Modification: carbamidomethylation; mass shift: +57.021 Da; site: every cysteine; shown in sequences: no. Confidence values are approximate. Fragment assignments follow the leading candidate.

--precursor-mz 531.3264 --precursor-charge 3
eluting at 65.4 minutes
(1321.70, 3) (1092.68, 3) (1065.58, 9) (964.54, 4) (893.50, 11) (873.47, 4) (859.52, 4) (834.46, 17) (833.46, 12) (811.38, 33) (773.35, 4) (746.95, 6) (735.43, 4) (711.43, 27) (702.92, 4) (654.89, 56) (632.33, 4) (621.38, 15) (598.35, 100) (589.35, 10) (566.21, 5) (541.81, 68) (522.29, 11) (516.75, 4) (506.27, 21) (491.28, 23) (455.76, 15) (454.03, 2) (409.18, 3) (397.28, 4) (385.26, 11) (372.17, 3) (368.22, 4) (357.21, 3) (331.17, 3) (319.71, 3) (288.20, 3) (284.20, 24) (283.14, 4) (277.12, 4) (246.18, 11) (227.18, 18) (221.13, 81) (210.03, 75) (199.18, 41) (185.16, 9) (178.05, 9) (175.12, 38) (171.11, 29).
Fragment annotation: 175.12 = y1, 288.20 = y2, 385.26 = y3, 319.71 = y5^2+, 455.76 = y8^2+, 491.28 = y9^2+, 541.81 = y10^2+, 598.35 = y11^2+, 654.89 = y12^2+, 711.43 = y13^2+, 746.95 = y14^2+, 171.11 = b2, 284.20 = b3, 397.28 = b4, 621.38 = y5-NH3, 735.43 = y6-NH3, 368.22 = y6-NH3^2+, 893.50 = y8-NH3, 964.54 = y9-NH3, 1065.58 = y10-NH3, 589.35 = y11-H2O^2+, 702.92 = y13-NH3^2+, 199.18 = int. II-CO, 227.18 = int. II
Best hit: VAIILTASANPRPLR (prob. 99%)
Explained intensity: 61%
Cleavages seen: 11 of 14
Organism: Salmo salar
Neutral mass: 1590.957 Da
Order taken from the database: S8-N10, P11-R12

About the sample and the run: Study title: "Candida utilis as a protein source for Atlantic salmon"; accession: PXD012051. Source species: Salmo salar. The sample: material: blood plasma. Digest: trypsin. Measurements were performed with Q Exactive as the instrument.